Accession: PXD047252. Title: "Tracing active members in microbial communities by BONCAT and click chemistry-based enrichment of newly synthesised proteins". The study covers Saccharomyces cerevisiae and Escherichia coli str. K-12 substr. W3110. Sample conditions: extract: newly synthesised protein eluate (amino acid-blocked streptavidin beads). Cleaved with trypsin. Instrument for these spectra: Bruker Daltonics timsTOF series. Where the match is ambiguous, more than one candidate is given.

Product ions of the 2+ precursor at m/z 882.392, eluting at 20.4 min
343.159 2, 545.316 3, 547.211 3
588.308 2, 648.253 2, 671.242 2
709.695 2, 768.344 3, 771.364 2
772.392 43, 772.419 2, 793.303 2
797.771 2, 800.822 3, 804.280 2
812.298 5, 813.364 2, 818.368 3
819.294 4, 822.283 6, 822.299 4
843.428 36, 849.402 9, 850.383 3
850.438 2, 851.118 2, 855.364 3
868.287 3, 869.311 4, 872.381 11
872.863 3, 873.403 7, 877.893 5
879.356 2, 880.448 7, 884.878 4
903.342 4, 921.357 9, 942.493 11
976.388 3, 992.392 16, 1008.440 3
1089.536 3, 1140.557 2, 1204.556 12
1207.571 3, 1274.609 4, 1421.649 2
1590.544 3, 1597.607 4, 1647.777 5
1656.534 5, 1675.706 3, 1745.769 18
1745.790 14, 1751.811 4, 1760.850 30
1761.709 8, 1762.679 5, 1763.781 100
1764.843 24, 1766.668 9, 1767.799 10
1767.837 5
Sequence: GATSDGADM(+15.99)VAPSGEGAVR (high)
Formula: C69H114N22O30S
Explained intensity: 48%
Cleavages seen: 7 of 18
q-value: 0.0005
Measured neutral mass: 1762.769 Da
Assignments: {"y6": 588.308, "y8": 772.392, "b9-18": 804.280, "y17^2": 818.368, "b9": 822.299, "y9": 843.428, "b10-18": 903.342, "b10": 921.357, "y10": 942.493, "b11": 992.392, "y11": 1089.536, "y12-64": 1140.557, "y12": 1204.556, "parent": 1763.781}